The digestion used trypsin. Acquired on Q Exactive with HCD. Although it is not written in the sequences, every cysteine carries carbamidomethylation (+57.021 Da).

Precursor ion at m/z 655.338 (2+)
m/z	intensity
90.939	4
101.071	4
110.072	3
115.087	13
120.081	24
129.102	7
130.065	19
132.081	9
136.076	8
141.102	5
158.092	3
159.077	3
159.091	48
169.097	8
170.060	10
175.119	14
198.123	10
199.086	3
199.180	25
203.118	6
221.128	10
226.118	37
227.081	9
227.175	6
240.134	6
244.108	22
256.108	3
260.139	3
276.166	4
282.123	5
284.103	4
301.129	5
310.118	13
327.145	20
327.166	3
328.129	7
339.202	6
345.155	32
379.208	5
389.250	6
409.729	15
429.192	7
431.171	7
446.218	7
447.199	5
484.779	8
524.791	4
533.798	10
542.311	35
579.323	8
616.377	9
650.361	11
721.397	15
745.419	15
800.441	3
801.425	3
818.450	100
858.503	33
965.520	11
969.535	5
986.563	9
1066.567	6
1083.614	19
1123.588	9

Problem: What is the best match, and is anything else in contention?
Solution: WGTFPAASLGFR
Probability: 99%

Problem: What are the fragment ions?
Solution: y1 = 175.119, y3 = 379.208, y5 = 579.323, y6 = 650.361, y7 = 721.397, y8 = 818.450, y8²⁺ = 409.729, y9 = 965.520, y10 = 1066.567, y11 = 1123.588, b2 = 244.108, b3 = 345.155, y1-NH3 = 158.092, y8-H2O = 800.441, y8-NH3 = 801.425, b3-H2O = 327.145, PA-CO internal = 141.102, GT internal = 159.077, PA internal = 169.097, PAA internal = 240.134, PAAS internal = 327.166, immonium F = 120.081, immonium W = 159.091

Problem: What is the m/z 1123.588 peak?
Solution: The peak at m/z 1123.588 belongs to y11, i.e. the last 11 residues (GTFPAASLGFR), charge 1+.